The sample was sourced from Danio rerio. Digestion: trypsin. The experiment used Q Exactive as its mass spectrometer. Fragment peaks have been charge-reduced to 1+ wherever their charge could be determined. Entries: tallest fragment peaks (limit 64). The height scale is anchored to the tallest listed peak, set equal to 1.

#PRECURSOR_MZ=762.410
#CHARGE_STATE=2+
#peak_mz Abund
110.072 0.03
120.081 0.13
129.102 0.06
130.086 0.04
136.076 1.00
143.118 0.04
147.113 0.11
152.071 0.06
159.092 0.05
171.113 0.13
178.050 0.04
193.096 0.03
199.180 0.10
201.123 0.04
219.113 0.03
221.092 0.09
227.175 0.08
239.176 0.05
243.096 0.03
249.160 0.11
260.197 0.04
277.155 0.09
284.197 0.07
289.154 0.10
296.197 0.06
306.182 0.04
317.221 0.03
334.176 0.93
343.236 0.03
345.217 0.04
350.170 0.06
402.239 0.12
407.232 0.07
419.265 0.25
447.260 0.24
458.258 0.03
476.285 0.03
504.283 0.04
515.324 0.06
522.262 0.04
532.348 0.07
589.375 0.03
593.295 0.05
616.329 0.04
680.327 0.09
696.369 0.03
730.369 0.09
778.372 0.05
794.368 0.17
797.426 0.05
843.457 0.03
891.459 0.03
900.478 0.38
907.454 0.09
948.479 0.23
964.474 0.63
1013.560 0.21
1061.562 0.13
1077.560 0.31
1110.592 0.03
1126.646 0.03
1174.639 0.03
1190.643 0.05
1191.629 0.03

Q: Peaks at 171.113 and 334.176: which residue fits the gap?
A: Delta = 163.063; match: tyrosine (Y) (residue mass 163.063).

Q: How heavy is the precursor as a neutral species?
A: The m/z less the proton mass (1.00728), all multiplied by 2, is 1522.805 Da.

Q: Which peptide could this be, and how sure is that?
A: IGYLLGLNSADM[Oxidation]LK - high, 99%

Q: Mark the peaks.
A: 136.076 [immonium Y], 334.176 [b3], 964.474 [y9], 900.478 [y9-CH4SO], 1077.560 [y10], 419.265 [a4], 447.260 [b4], 1013.560 [y10-CH4SO], 794.368 [y7], 171.113 [b2], 147.113 [y1], 249.160 [internal-YL-CO], 199.180 [internal-LL-CO], 277.155 [internal-YL], 221.092 [internal-GY], 730.369 [y7-CH4SO], 907.454 [y8], 680.327 [y6], 227.175 [internal-LL], 407.232 [y3], 284.197 [internal-LLG], 129.102 [y1-H2O], 593.295 [y5], 1190.643 [y11], 306.182 [a3], 143.118 [a2], 616.329 [y6-CH4SO], 260.197 [y2], 522.262 [y4], 130.086 [y1-NH3], 193.096 [internal-GY-CO], 843.457 [y8-CH4SO], 1126.646 [y11-CH4SO], 343.236 [y3-CH4SO], 458.258 [y4-CH4SO]

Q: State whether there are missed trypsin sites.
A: There are none.